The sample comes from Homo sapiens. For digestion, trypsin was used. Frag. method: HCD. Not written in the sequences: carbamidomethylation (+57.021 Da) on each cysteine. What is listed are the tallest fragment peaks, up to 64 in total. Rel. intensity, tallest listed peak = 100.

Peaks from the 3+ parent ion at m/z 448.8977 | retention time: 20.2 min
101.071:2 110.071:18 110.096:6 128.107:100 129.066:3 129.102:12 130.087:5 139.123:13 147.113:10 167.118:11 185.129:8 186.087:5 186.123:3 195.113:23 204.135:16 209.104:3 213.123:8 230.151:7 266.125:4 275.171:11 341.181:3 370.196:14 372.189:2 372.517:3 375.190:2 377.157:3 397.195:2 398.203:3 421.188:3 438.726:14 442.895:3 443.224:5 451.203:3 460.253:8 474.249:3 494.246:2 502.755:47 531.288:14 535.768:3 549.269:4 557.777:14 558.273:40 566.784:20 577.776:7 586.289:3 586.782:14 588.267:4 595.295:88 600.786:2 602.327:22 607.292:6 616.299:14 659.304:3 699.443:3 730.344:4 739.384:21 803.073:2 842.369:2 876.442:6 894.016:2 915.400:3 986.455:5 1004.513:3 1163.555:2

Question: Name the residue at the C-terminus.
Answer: Lysine, i.e. K.

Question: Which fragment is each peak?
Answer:
147.113: y1 +K
204.135: y2 +G
275.171: y3 +A
460.253: y5 +GQ
531.288: y6 +A
602.327: y7 +A
739.384: y8 +H
370.196: y8 2+
876.442: y9 +H
438.726: y9 2+
474.249: y10 2+ +A
502.755: y11 2+ +G
566.784: y12 2+ +Q
595.295: y13 2+ +G
213.123: b2 +[+42.0106]-LG
341.181: b3 +Q
398.203: b4 +G
443.224: b9 2+
129.102: y1-H2O
130.087: y1-NH3
186.123: y2-H2O
494.246: y11-NH3 2+
558.273: y12-NH3 2+
586.782: y13-NH3 2+
195.113: b2-H2O
128.107: a1
185.129: a2
442.895: parent-H2O 3+
129.066: internal GA
186.087: internal GQ
209.104: internal AH
266.125: internal GAH
101.071: immonium Q
110.071: immonium H

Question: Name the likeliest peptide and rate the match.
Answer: [+42.0106]-LGQGAHHAAGQAGK
Assignment confidence: 99%
Runners-up: none close

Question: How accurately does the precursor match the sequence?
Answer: Theoretical m/z 448.8971; mass error +1.4 ppm.